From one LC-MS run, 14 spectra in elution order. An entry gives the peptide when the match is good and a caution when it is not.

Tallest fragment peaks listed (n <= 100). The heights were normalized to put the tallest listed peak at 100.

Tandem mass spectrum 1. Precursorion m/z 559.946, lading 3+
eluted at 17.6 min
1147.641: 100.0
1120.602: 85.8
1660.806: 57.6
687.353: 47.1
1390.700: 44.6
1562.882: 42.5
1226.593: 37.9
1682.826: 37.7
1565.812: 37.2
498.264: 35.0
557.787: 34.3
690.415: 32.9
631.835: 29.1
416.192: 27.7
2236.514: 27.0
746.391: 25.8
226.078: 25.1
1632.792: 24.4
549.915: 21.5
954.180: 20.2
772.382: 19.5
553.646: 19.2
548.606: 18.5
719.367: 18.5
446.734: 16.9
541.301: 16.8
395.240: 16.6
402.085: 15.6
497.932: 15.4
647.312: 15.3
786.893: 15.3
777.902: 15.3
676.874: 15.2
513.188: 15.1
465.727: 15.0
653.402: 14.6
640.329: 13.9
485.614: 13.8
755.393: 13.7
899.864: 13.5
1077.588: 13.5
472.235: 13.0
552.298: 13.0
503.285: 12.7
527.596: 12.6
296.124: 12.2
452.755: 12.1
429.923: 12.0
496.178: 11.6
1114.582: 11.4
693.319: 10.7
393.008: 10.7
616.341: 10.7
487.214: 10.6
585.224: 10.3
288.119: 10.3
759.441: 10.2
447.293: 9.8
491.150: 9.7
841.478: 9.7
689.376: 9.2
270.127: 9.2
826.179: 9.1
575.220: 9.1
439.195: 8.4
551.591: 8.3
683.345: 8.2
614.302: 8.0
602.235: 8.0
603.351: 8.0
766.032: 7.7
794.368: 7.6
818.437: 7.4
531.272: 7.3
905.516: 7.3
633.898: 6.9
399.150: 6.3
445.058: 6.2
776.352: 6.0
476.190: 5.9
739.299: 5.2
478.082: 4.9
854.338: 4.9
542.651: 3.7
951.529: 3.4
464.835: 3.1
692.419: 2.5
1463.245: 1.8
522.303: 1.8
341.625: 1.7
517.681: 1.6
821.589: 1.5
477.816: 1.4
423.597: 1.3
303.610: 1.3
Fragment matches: 288.12 b3, 395.24 y7^2+, 399.15 b4-NH3, 447.29 y4, 452.76 y8^2+, 503.29 y9^2+, 513.19 b5-H2O, 585.22 b6-NH3, 602.24 b6, 631.84 y12^2+, 687.35 y13-NH3^2+, 690.42 y6, 693.32 b14-H2O^2+, 746.39 y14^2+, 1147.64 y11, 1390.70 y13
Match: DATQN(deam)AATDVKDATKK
Conf.: probable, 85%
Competing matches: DATQ(deam)NAATDVKDATKK (outside chance, 10%)
Chemical formula: C68H116N20O29 | Taxon: Flavobacterium johnsoniae | Measured neutral mass: 1676.816 Da

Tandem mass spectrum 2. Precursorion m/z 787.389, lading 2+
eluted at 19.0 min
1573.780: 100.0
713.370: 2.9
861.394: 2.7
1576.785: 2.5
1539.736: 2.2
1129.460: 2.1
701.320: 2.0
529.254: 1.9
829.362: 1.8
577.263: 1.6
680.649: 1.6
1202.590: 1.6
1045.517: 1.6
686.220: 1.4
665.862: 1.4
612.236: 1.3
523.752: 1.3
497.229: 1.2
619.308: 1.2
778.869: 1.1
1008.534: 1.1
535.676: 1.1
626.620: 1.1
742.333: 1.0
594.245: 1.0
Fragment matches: 529.25 b5, 713.37 b7, 778.87 precursor-NH3^2+, 861.39 y7, 1045.52 y9, 1573.78 precursor
Match: KEDGVAIDEEVNQK
Conf.: uncertain, 50%
Measured neutral mass: 1572.763 Da

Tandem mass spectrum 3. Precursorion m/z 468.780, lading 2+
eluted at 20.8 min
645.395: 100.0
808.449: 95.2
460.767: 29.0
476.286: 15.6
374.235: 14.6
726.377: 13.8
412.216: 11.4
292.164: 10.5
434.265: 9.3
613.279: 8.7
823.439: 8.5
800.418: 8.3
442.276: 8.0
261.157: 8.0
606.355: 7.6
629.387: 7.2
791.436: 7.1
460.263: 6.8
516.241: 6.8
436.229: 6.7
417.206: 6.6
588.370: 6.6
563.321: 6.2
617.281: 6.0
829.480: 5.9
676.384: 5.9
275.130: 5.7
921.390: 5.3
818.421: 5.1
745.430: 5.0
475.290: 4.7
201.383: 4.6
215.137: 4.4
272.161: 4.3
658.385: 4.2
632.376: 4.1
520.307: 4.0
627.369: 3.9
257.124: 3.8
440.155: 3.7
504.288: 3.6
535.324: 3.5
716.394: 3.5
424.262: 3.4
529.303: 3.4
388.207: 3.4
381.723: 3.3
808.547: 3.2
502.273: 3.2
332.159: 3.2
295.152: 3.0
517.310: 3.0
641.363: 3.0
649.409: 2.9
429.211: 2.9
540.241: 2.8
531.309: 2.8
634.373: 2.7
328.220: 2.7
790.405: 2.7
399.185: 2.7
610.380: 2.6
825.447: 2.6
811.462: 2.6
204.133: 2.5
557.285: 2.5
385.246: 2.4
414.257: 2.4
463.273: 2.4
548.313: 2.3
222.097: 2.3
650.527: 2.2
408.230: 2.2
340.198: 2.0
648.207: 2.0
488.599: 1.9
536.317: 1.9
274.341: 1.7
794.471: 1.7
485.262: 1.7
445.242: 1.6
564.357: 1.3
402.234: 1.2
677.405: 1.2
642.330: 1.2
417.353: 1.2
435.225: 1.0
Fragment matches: 204.13 y2, 215.14 internal IT, 261.16 y3, 272.16 internal GIT, 292.16 b2, 328.22 internal ITL, 332.16 b3-NH3, 374.24 y4, 385.25 internal GITL, 435.23 internal YGIT, 445.24 b4-NH3, 460.26 precursor-NH3^2+, 475.29 y5, 535.32 a5, 563.32 b5, 588.37 y6, 645.40 y7, 658.39 b6-H2O, 716.39 b7-NH3, 791.44 y8-NH3, 808.45 y8
Match: KYGITLGGK
Conf.: secure, 99%
Chemical formula: C43H73N11O12 | Measured neutral mass: 935.545 Da

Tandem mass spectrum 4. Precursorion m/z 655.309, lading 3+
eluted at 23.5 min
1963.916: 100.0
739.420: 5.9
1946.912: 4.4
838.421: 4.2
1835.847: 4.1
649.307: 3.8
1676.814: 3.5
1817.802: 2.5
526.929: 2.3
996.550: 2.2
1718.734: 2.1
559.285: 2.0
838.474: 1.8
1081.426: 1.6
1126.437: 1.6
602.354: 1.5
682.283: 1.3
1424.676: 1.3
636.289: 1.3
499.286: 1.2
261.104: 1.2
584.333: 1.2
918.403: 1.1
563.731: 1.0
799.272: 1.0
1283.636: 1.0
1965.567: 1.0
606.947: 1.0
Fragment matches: 261.10 a3, 563.73 b11^2+, 584.33 y5-H2O, 602.35 y5, 649.31 precursor-H2O^3+, 739.42 y6, 838.42 y15^2+, 838.47 y7, 996.55 y9, 1126.44 b11, 1424.68 y13-NH3, 1718.73 b16, 1817.80 b17, 1835.85 y16, 1963.92 precursor
Match: GAC(cam)PHC(cam)N(deam)GLGTVHEINVK
Conf.: favoured, 80%
Measured neutral mass: 1962.905 Da

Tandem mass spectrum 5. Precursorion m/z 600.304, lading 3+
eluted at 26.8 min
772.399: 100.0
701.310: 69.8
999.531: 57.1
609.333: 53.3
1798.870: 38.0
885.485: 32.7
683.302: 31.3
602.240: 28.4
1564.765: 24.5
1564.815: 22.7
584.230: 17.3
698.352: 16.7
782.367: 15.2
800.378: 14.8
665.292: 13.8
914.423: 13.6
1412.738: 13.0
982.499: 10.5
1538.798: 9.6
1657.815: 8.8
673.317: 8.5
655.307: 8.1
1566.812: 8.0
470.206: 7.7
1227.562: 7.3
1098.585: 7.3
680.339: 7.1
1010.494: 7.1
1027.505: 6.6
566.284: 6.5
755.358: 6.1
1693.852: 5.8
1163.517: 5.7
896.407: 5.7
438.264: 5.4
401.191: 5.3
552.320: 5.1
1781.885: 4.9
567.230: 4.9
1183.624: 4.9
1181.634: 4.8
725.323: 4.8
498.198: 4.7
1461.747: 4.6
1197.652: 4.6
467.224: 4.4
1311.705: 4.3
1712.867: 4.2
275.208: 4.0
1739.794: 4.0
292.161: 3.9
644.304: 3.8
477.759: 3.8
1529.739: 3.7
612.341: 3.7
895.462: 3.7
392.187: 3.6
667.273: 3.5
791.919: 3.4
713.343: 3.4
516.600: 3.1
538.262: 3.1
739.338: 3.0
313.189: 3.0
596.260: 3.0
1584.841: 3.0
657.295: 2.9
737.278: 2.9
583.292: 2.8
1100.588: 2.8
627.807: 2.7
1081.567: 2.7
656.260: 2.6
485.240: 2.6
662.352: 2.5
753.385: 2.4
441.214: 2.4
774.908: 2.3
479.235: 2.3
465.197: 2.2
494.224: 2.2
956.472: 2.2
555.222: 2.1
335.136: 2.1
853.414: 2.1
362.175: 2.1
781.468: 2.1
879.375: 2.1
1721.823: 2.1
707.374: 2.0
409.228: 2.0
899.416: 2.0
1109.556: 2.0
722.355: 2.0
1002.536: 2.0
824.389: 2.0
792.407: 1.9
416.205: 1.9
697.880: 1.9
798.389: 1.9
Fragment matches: 275.21 y2, 313.19 internal NVV, 335.14 internal YGN, 438.26 y3, 498.20 internal YGNY, 552.32 y4, 584.23 b6-H2O, 602.24 b6, 609.33 y5, 673.32 a7, 683.30 b7-H2O, 697.88 y12^2+, 701.31 b7, 772.40 y6, 782.37 b8-H2O, 791.92 y14^2+, 800.38 b8, 885.49 y7, 896.41 b9-H2O, 914.42 b9, 982.50 y8-NH3, 999.53 y8, 1010.49 b10-NH3, 1027.51 b10, 1081.57 y9-NH3, 1098.59 y9, 1197.65 y10, 1311.71 y11, 1564.82 y14-H2O, 1693.85 y15-H2O
Match: SESTT(-h2o)NVVNIYGNYKK
Conf.: uncertain, 45%
Competing matches: SEST(-h2o)TNVVNIYGNYKK (outside chance, 20%); SES(-h2o)TTNVVNIYGNYKK (outside chance, 20%)
Measured neutral mass: 1797.890 Da

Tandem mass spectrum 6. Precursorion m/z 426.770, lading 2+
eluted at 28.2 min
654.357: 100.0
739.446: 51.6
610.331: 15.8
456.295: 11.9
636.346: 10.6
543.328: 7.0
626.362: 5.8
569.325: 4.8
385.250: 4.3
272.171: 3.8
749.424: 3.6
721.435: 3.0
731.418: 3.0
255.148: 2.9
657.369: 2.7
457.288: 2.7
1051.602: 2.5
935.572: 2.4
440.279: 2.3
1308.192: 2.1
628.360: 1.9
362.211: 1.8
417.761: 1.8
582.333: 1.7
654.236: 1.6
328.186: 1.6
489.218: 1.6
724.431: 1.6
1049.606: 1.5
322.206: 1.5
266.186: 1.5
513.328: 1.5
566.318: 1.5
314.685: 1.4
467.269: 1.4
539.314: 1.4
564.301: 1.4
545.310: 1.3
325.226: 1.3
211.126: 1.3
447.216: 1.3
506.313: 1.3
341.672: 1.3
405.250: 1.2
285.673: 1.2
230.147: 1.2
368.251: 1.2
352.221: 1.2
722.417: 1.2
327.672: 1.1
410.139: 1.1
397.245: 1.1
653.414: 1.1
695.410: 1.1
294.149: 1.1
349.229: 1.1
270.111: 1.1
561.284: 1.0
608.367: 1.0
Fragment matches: 255.15 y2-NH3, 272.17 y2, 385.25 y3, 397.25 b4, 417.76 precursor-H2O^2+, 456.30 y4, 543.33 y5, 626.36 y6, 721.44 y7-H2O, 722.42 y7-NH3, 739.45 y7
Match: LIT(-h2o)SALPR
Conf.: probable, 85%
Chemical formula: C39H69N11O10 | Taxon: Flavobacterium johnsoniae | Measured neutral mass: 851.525 Da

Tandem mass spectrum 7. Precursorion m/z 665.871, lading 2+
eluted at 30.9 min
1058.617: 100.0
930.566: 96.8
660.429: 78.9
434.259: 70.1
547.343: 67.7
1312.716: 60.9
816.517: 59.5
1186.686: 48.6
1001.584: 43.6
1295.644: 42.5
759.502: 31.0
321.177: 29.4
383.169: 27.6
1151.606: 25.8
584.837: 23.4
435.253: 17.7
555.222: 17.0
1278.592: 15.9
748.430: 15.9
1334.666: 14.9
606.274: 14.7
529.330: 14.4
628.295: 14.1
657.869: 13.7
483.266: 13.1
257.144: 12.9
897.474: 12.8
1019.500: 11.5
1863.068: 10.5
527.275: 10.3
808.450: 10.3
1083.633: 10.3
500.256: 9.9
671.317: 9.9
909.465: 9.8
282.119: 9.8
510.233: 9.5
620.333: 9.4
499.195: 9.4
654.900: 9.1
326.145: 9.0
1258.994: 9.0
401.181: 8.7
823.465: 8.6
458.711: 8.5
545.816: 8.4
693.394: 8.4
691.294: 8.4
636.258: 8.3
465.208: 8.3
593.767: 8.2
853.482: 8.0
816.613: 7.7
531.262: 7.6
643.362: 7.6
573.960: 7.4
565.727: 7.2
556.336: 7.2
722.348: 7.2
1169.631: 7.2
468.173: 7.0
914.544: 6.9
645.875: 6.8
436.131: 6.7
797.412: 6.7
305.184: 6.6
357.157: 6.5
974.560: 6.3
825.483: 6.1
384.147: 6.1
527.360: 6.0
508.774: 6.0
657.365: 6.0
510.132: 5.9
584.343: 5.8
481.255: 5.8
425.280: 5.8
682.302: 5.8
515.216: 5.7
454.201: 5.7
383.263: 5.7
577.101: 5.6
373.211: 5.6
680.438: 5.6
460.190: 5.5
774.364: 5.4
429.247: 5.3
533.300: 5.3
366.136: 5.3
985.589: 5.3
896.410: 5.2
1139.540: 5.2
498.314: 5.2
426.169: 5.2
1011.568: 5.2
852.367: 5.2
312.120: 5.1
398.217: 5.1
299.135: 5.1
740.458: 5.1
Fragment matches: 321.18 y3, 383.17 b5-H2O, 383.26 internal GVIL, 384.15 b5-NH3, 401.18 b5, 434.26 y4, 515.22 b6, 529.33 y5-H2O, 547.34 y5, 555.22 b7-NH3, 584.84 y12-H2O^2+, 657.37 precursor-NH3^2+, 660.43 y6, 671.32 b8, 759.50 y7, 816.52 y8, 897.47 b10, 930.57 y9, 1001.58 y10, 1058.62 y11, 1169.63 y12-NH3, 1186.69 y12
Match: GSQGANGVILLSSK
Conf.: secure, 99%
Chemical formula: C56H99N17O20 | Measured neutral mass: 1329.727 Da

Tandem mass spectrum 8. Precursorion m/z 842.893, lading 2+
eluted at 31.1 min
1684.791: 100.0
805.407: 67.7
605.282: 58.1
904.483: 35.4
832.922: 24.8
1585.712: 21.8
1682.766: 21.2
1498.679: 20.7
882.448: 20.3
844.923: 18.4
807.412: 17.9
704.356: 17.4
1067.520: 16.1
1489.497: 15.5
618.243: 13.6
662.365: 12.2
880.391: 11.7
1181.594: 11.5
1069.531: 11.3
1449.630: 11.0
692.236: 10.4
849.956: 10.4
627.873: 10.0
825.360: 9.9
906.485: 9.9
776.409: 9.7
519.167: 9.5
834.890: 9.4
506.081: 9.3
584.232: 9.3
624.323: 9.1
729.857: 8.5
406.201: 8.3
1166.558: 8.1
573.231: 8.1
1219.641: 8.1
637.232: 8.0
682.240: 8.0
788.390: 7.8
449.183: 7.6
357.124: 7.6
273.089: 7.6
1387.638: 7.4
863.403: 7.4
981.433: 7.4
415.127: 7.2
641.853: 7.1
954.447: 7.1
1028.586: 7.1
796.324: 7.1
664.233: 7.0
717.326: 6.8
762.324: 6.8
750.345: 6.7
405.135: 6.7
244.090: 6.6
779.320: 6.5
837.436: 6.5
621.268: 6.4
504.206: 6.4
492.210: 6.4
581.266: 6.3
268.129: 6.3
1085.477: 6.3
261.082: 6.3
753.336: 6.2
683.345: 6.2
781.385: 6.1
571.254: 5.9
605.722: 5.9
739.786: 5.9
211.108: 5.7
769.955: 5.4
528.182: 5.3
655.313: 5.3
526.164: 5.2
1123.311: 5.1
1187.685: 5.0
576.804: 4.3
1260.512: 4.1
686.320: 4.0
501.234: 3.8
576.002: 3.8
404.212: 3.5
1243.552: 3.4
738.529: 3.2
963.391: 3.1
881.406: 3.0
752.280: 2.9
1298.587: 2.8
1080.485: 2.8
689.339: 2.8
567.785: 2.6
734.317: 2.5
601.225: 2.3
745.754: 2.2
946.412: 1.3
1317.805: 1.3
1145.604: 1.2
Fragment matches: 404.21 y4, 492.21 internal DNYV, 501.23 y5-NH3, 504.21 b4, 601.23 b5-NH3, 605.28 y6, 618.24 b5, 704.36 y7, 788.39 y8-NH3, 805.41 y8, 880.39 b7, 904.48 y9, 981.43 b8, 1067.52 y10, 1080.49 b9, 1181.59 y11, 1449.63 b13-H2O, 1498.68 y13, 1585.71 y14
Match: VSW(ox)DNYVTVSNADAK
Conf.: favoured, 75%
Measured neutral mass: 1683.771 Da

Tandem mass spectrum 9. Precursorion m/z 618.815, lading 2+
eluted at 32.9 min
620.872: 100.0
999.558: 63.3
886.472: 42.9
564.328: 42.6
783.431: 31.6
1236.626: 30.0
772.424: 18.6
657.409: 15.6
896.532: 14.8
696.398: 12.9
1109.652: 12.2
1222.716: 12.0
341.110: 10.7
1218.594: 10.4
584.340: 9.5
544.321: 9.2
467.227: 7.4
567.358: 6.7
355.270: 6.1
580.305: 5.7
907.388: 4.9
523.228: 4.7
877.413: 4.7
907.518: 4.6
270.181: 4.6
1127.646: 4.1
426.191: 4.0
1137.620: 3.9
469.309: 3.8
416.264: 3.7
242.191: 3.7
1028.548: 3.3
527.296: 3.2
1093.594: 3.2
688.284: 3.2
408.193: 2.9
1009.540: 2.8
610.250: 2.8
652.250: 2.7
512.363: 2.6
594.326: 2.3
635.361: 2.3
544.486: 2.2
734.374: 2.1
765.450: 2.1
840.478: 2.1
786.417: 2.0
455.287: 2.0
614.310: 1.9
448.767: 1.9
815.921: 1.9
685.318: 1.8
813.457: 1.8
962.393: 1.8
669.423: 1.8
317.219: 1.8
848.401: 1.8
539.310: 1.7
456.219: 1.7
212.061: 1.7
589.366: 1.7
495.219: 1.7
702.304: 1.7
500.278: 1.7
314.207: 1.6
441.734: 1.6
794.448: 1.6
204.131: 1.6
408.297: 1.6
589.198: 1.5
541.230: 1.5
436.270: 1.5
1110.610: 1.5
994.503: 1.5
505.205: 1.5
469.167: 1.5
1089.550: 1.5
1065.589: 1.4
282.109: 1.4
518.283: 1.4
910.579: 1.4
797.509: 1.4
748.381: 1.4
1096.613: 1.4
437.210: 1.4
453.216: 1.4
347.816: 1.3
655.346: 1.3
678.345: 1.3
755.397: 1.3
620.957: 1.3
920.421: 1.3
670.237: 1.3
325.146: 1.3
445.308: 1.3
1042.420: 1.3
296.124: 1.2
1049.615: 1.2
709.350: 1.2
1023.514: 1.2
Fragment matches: 204.13 y2, 317.22 y3, 341.11 b4, 436.27 y4-H2O, 448.77 y8^2+, 541.23 b6, 567.36 y5, 652.25 b7-H2O, 696.40 y6, 783.43 y7, 896.53 y8, 920.42 b9, 1236.63 precursor
Match: GN(-nh3)GELSEIHIGK
Conf.: uncertain, 40%
Measured neutral mass: 1235.615 Da

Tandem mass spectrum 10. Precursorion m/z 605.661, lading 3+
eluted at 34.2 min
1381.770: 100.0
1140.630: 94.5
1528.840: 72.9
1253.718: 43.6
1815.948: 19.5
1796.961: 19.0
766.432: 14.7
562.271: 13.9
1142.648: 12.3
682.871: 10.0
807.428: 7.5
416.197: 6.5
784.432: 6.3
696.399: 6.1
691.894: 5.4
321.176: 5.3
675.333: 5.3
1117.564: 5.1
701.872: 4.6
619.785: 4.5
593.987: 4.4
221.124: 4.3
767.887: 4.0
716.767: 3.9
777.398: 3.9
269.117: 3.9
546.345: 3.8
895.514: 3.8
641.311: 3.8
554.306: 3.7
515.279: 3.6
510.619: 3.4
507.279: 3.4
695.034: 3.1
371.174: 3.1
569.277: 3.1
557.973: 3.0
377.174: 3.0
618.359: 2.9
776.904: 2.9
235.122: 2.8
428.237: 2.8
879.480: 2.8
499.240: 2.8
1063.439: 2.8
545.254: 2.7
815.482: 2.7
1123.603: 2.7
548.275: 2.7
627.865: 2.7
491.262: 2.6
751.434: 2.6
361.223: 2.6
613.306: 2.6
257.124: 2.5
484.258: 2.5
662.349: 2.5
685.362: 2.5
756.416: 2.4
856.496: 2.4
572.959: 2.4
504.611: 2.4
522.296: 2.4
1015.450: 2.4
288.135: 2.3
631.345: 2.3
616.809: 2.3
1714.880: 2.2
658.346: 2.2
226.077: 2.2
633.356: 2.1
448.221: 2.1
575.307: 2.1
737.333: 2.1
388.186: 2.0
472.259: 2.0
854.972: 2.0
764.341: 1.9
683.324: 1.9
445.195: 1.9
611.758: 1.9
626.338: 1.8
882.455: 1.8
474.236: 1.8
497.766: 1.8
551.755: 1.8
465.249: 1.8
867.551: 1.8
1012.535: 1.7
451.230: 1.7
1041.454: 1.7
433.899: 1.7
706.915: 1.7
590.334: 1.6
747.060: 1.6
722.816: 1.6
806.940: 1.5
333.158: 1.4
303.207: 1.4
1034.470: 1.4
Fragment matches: 416.20 b5-H2O, 448.22 internal ATFQ, 522.30 y8^2+, 562.27 b6, 618.36 y10-H2O^2+, 682.87 y11-NH3^2+, 756.42 y12-NH3^2+, 806.94 y13-NH3^2+, 879.48 y15^2+, 895.51 y7-NH3, 1123.60 y9-NH3, 1140.63 y9, 1253.72 y10, 1381.77 y11, 1528.84 y12
Match: GGATFQIPMQIRPDRK
Conf.: probable, 85%
Chemical formula: C79H131N25O22S | Taxon: Flavobacterium johnsoniae | Measured neutral mass: 1813.961 Da

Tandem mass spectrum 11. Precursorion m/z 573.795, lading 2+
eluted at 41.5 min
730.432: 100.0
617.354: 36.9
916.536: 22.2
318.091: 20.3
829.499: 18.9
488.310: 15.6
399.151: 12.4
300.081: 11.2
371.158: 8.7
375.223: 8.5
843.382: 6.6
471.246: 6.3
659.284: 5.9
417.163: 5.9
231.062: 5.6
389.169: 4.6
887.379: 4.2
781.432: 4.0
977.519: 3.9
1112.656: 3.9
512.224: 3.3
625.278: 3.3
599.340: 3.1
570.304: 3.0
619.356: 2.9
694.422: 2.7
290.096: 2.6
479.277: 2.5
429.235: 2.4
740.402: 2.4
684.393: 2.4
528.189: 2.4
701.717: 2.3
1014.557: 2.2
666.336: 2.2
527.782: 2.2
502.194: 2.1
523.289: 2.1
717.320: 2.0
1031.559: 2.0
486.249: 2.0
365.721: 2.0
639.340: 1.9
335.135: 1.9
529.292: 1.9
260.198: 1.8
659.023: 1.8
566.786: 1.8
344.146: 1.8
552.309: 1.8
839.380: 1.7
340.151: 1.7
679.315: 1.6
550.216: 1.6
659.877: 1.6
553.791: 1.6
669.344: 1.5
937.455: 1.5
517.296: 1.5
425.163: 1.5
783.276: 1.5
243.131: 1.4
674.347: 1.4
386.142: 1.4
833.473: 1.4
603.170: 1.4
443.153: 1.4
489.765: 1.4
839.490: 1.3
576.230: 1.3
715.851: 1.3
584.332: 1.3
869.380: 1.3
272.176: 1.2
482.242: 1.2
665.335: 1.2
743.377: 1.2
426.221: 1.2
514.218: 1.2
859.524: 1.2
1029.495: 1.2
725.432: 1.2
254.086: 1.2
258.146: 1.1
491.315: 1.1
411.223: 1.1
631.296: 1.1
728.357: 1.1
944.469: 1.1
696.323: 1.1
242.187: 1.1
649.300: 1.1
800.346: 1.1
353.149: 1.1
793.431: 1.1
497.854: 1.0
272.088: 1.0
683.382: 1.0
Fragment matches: 231.06 b2, 242.19 y2-H2O, 260.20 y2, 290.10 a3, 300.08 b3-H2O, 318.09 b3, 365.72 y6^2+, 375.22 y3, 389.17 a4, 399.15 b4-H2O, 417.16 b4, 429.24 internal SVIE, 471.25 internal IELD, 488.31 y4, 599.34 y5-H2O, 617.35 y5, 631.30 a6, 659.28 b6, 730.43 y6, 829.50 y7, 869.38 b8-H2O, 916.54 y8, 1031.56 y9
Match: N(deam)DSVIELDLK
Conf.: secure, 99%
Chemical formula: C49H83N11O20 | Measured neutral mass: 1145.575 Da

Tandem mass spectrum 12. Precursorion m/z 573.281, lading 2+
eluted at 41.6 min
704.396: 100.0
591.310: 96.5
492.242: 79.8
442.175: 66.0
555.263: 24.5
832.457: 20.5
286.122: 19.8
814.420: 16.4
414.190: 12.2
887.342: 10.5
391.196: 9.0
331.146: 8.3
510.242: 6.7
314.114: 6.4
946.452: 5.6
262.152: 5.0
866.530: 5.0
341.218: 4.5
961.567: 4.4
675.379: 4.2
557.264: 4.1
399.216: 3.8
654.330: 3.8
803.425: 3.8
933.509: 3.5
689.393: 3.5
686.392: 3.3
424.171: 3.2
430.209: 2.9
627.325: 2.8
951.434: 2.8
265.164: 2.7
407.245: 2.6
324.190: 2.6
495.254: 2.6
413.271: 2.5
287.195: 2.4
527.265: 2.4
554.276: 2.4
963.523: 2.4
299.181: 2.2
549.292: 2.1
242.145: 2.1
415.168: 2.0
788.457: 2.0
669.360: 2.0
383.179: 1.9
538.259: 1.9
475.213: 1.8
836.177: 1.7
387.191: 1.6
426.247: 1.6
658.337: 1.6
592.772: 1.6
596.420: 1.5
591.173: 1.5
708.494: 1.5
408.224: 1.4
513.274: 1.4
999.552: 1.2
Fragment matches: 262.15 y2, 286.12 a3, 314.11 b3, 341.22 internal QLV, 391.20 y3, 408.22 y7-NH3^2+, 424.17 b4-H2O, 442.18 b4, 475.21 y4-NH3, 492.24 y4, 527.27 a5, 555.26 b5, 591.31 y5, 654.33 b6, 686.39 y6-H2O, 704.40 y6, 832.46 y7
Match: C(pyrocam)GIQLVTESR
Conf.: favoured, 70%
Measured neutral mass: 1144.547 Da

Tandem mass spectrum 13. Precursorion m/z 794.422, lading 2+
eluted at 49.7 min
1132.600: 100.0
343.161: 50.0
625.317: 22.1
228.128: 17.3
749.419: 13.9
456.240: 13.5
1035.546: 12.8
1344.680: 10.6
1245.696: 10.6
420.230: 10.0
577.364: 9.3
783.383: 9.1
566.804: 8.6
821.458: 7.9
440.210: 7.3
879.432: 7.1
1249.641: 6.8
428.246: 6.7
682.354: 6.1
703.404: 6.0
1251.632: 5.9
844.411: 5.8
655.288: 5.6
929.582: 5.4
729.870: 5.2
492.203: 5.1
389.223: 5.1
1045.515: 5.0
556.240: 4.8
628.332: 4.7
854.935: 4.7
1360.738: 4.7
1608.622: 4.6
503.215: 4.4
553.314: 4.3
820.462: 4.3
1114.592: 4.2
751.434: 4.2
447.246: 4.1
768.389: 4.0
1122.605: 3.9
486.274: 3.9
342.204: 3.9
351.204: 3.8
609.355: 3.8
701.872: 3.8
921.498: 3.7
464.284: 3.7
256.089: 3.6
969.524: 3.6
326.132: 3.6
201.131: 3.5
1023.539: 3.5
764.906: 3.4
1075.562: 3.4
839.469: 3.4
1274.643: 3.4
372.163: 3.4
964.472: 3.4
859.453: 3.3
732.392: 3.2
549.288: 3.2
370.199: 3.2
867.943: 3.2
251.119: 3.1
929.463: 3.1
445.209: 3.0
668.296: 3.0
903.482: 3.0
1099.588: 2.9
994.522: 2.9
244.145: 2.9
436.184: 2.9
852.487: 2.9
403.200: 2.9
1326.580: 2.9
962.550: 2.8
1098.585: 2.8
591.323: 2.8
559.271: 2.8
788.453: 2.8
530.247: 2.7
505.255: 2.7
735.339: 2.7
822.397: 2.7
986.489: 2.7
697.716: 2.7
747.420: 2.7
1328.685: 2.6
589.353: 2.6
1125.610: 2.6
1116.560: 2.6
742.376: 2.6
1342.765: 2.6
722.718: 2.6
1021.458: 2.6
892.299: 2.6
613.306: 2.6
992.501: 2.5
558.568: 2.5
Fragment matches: 326.13 b3-NH3, 342.20 internal LDL, 343.16 b3, 351.20 y3, 456.24 b4, 464.28 y4, 556.24 internal PNTAGD, 566.80 y11^2+, 577.36 y5, 732.39 y7-NH3, 749.42 y7, 768.39 b7, 820.46 y8, 822.40 b8-NH3, 879.43 b9-NH3, 903.48 y9-H2O, 921.50 y9, 1035.55 y10, 1114.59 y11-H2O, 1132.60 y11, 1245.70 y12
Match: NLDLPNTAGDILFGK
Conf.: secure, 99%
Chemical formula: C71H114N18O23 | Taxon: Flavobacterium johnsoniae | Measured neutral mass: 1586.829 Da

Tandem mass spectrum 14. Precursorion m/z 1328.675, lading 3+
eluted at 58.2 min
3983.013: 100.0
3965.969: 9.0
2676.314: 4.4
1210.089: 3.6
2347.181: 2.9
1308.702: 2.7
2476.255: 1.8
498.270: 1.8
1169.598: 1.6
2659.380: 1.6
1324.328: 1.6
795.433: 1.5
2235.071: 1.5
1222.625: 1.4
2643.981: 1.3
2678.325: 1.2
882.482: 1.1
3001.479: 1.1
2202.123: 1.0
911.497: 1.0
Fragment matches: 498.27 y4, 795.43 y7, 882.48 y8, 1222.63 y23^2+, 1308.70 y12, 2347.18 b22, 2676.31 b26, 3001.48 b29
Match: TTVTNFGLAHVANVDPFYNTALAGSNPN(deam)LTSPLSFGFK
Conf.: outside chance, 25%
Competing matches: TTVTNFGLAHVANVDPFYN(deam)TALAGSNPNLTSPLSFGFK (outside chance, 15%); TTVTNFGLAHVANVDPFYNTALAGSNPNLTSPLSFGFK as its M+1 isotope (outside chance, 10%)
Measured neutral mass: 3983.003 Da

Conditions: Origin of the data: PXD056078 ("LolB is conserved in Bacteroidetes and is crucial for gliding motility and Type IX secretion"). The sample was taken from Flavobacterium johnsoniae. Membranes pelleted by ultracentrifugation, inner membrane solubilized with N-lauroylsarcosine; FASP trypsin digestion; nanoElute2 60 min gradient, C18 25 cm column; timsTOF Pro PASEF; PEAKS label-free quantification. The digesting enzyme was trypsin. These spectra were measured on timsTOF Pro.